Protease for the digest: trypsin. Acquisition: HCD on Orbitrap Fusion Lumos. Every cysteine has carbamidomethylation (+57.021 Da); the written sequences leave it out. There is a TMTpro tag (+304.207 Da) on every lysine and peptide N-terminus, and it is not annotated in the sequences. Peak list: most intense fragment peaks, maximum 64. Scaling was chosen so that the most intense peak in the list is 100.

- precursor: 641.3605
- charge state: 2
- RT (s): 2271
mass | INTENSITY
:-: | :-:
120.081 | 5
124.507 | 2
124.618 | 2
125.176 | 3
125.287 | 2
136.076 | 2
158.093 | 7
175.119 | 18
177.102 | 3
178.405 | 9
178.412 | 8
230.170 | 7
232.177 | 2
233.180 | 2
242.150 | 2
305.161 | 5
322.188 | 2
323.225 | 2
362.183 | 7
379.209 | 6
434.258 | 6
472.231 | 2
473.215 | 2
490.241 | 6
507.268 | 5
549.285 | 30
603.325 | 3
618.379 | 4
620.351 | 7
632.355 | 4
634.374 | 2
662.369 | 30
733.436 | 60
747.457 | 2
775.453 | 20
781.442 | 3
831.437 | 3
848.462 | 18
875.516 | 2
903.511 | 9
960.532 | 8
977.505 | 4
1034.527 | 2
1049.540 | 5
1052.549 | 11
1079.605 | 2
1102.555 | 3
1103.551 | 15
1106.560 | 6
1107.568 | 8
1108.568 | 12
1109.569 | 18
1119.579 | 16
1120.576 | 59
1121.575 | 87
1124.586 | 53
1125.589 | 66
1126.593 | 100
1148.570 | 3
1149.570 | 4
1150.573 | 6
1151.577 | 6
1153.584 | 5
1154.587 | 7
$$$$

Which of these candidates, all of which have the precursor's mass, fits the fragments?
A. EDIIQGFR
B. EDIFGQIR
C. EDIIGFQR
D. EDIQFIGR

(A)
The matched b and y ions number 13 for A, 7 for B, 9 for C and 7 for D.

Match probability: 99%
Peak identities: y1 at 175.119, y2 at 322.188, y3 at 379.209, y4 at 507.268, y5 at 620.351, y6 at 733.436, y7 at 848.462, b1 at 434.258, b2 at 549.285, b3 at 662.369, b4 at 775.453, b5 at 903.511, b6 at 960.532, y1-NH3 at 158.093, y2-NH3 at 305.161, y3-NH3 at 362.183, y4-NH3 at 490.241, y5-NH3 at 603.325, y7-NH3 at 831.437, a3 at 634.374, a4 at 747.457, a5 at 875.516, precursor-H2O(2+) at 632.355, immonium F at 120.081